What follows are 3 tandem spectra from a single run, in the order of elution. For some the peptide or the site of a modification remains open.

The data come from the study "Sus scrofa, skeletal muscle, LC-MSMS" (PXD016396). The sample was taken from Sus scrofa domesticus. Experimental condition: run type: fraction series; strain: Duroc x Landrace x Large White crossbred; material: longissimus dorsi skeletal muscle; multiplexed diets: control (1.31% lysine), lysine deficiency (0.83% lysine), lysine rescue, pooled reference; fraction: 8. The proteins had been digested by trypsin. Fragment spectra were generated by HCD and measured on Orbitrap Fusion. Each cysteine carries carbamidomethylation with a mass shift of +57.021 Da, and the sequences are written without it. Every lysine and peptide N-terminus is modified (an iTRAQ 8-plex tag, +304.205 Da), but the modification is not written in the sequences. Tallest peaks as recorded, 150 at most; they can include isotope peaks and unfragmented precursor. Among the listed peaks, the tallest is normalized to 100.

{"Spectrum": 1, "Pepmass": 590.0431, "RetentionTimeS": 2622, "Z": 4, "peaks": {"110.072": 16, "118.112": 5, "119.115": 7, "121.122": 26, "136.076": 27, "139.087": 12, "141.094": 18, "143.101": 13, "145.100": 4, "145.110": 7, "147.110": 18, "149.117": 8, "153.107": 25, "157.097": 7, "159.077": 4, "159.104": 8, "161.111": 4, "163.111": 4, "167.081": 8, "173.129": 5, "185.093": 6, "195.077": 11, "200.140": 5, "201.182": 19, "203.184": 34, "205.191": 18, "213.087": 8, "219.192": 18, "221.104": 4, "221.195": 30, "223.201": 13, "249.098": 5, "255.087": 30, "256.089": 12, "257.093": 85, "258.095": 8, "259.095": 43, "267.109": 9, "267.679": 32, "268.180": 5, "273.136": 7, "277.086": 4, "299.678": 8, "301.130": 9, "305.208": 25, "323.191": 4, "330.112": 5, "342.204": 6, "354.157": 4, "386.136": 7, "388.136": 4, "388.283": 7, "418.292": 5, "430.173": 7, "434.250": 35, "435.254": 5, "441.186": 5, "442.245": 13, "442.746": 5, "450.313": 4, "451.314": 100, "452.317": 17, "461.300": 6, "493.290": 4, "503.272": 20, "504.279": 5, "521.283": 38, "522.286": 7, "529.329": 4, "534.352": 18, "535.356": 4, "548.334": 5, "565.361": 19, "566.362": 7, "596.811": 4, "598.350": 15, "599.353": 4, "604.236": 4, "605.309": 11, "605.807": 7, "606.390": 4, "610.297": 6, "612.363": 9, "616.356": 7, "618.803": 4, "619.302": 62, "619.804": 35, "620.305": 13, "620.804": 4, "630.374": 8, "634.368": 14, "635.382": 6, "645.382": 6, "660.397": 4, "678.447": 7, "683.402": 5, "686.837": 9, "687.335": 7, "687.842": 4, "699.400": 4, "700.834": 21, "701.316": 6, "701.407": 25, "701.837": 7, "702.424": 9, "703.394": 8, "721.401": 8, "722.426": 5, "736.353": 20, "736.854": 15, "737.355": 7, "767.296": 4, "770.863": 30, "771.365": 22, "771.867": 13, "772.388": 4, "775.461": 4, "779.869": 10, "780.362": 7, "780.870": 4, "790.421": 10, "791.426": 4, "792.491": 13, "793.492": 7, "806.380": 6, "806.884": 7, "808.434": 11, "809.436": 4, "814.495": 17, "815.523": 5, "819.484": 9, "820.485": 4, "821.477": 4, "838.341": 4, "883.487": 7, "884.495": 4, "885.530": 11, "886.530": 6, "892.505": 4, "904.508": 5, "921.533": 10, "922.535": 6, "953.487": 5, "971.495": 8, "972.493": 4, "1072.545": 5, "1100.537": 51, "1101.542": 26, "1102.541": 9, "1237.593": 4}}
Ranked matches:
- ESLSSYEHYASAEM[Oxidation]K selected as M+1, probability 0.99
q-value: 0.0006
Peak assignments: [(110.072, "Imm-H"), (118.112, "reporter ion"), (119.115, "reporter ion"), (121.122, "reporter ion"), (136.076, "Imm-Y"), (267.679, "y2-CH4SO^2+"), (268.180, "y2-CH4SO^2+ isotope"), (299.678, "y2^2+"), (430.173, "YEH internal"), (434.250, "b1"), (435.254, "b1 isotope"), (451.314, "y1"), (452.317, "y1 isotope"), (493.290, "a2"), (503.272, "b2-H2O"), (504.279, "b2-H2O isotope"), (521.283, "b2"), (522.286, "b2 isotope"), (534.352, "y2-CH4SO"), (535.356, "y2-CH4SO isotope"), (598.350, "y2"), (599.353, "y2 isotope"), (610.297, "b8-H2O^2+"), (616.356, "b3-H2O"), (619.302, "b8^2+"), (619.804, "b8^2+ isotope"), (620.305, "b8^2+ 2nd isotope"), (620.804, "b8^2+ 3rd isotope"), (634.368, "b3"), (700.834, "b9^2+"), (703.394, "b4-H2O"), (721.401, "b4"), (736.353, "b10^2+"), (736.854, "b10^2+ isotope"), (737.355, "b10^2+ 2nd isotope"), (770.863, "b11-H2O^2+"), (771.365, "b11-H2O^2+ isotope"), (771.867, "b11-H2O^2+ 2nd isotope"), (779.869, "b11^2+"), (790.421, "b5-H2O"), (791.426, "b5-H2O isotope"), (806.380, "b12-H2O^2+"), (806.884, "b12-H2O^2+ isotope"), (808.434, "b5"), (809.436, "b5 isotope"), (892.505, "y6-CH4SO"), (953.487, "b6-H2O"), (971.495, "b6"), (972.493, "b6 isotope"), (1072.545, "a7"), (1100.537, "b7"), (1101.542, "b7 isotope"), (1102.541, "b7 2nd isotope"), (1237.593, "b8")]

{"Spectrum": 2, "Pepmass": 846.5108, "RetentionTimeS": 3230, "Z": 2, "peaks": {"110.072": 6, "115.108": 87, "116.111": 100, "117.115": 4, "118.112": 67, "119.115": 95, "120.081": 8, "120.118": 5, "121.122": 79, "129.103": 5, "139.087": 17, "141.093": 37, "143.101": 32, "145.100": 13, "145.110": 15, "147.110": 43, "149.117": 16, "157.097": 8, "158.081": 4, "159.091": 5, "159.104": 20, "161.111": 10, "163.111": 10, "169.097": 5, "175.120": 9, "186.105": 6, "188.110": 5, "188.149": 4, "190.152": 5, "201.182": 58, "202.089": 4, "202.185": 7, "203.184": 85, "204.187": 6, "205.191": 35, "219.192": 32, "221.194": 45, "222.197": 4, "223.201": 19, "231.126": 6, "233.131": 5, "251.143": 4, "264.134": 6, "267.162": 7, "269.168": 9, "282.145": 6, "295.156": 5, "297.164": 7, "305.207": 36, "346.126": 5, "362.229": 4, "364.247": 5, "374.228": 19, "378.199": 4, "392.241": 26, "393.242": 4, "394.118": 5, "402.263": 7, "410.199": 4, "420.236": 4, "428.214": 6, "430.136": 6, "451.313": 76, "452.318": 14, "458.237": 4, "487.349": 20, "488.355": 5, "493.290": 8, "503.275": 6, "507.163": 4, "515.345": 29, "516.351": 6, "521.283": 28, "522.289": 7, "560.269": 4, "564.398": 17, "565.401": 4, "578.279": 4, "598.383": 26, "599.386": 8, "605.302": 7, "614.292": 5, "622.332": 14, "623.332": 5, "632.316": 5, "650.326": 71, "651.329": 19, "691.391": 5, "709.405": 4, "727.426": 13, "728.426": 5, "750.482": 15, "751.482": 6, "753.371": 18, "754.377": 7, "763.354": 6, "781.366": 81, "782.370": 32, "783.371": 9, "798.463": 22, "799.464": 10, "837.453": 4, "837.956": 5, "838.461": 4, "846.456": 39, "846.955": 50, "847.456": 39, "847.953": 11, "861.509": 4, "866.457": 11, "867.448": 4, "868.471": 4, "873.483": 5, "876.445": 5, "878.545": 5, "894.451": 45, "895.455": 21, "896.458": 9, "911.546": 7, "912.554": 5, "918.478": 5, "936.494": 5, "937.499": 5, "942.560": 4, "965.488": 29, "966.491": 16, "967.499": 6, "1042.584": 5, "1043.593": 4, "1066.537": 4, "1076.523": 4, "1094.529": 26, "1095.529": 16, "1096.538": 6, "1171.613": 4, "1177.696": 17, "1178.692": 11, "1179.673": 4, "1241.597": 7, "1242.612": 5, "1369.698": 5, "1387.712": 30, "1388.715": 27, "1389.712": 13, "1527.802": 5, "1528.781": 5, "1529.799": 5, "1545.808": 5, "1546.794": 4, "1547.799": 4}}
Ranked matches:
- PIPTTQWIK, probability 0.80
Peak assignments: [(115.108, "reporter ion"), (116.111, "reporter ion"), (117.115, "reporter ion"), (118.112, "reporter ion"), (119.115, "reporter ion"), (120.118, "reporter ion"), (121.122, "reporter ion"), (159.091, "Imm-W"), (402.263, "b1"), (451.313, "y1"), (452.318, "y1 isotope"), (487.349, "a2"), (488.355, "a2 isotope"), (515.345, "b2"), (516.351, "b2 isotope"), (564.398, "y2"), (565.401, "y2 isotope"), (750.482, "y3"), (751.482, "y3 isotope"), (861.509, "y4-NH3"), (878.545, "y4"), (942.560, "b6"), (1177.696, "y7"), (1178.692, "y7 isotope")]

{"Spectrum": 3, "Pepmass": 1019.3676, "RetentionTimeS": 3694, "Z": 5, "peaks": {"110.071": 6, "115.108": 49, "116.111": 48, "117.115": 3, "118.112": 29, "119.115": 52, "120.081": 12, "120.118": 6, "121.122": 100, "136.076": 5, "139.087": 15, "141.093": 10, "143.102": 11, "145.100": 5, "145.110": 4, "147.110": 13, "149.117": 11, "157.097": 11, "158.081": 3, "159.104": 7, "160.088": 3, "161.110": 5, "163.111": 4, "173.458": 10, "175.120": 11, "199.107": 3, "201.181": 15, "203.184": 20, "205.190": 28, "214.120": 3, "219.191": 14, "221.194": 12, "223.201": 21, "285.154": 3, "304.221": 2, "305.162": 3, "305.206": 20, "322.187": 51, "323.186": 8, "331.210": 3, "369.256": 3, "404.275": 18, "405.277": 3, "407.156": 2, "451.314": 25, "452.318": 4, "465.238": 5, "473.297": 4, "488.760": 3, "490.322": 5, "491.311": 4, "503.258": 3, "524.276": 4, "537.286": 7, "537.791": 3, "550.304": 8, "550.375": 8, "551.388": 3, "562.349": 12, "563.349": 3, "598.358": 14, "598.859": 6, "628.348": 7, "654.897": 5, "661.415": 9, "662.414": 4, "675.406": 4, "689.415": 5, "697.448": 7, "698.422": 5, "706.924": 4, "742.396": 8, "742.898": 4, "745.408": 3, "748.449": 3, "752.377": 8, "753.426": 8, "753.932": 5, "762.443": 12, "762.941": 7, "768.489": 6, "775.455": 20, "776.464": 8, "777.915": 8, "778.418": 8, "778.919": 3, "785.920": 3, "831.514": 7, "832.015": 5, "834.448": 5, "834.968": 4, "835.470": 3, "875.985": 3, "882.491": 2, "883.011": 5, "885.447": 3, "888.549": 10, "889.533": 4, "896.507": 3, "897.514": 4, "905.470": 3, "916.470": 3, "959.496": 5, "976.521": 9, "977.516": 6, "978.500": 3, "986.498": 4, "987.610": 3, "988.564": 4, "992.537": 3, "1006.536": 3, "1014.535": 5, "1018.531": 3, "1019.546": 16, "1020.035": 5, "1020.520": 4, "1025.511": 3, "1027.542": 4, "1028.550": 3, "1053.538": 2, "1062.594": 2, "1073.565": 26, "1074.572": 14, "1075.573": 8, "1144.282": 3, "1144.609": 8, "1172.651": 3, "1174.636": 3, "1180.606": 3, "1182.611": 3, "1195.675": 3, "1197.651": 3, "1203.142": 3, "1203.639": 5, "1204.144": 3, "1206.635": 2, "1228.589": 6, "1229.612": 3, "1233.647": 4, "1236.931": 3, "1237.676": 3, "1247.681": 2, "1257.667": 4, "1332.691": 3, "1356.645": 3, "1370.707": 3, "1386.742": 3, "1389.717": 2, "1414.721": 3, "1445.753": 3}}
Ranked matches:
- VSAVNIVGQGKPSFCTKPITCKDELAPPTLDLDFR selected as M+2, probability 0.90
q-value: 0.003
Peak assignments: [(115.108, "reporter ion"), (116.111, "reporter ion"), (117.115, "reporter ion"), (118.112, "reporter ion"), (119.115, "reporter ion"), (120.118, "reporter ion"), (121.122, "reporter ion"), (175.120, "y1"), (285.154, "AVN internal"), (305.162, "y2-NH3"), (322.187, "y2"), (404.275, "b1"), (405.277, "b1 isotope"), (473.297, "b2-H2O"), (488.760, "y8^2+"), (491.311, "b2"), (524.276, "PPTLD internal"), (537.286, "y9^2+"), (537.791, "y9^2+ isotope"), (550.304, "y4"), (562.349, "b3"), (563.349, "b3 isotope"), (661.415, "b4"), (662.414, "b4 isotope"), (675.406, "GQGK internal"), (775.455, "b5"), (776.464, "b5 isotope"), (831.514, "b11^2+"), (832.015, "b11^2+ isotope"), (888.549, "b6"), (959.496, "y8-NH3"), (976.521, "y8"), (977.516, "y8 isotope"), (987.610, "b7"), (988.564, "b14-NH3^2+"), (1019.546, "PITCKD internal"), (1073.565, "y9"), (1074.572, "y9 isotope"), (1075.573, "y9 2nd isotope"), (1144.609, "y10"), (1203.142, "y18^2+"), (1203.639, "y18^2+ isotope"), (1204.144, "y18^2+ 2nd isotope"), (1257.667, "y11"), (1386.742, "y12")]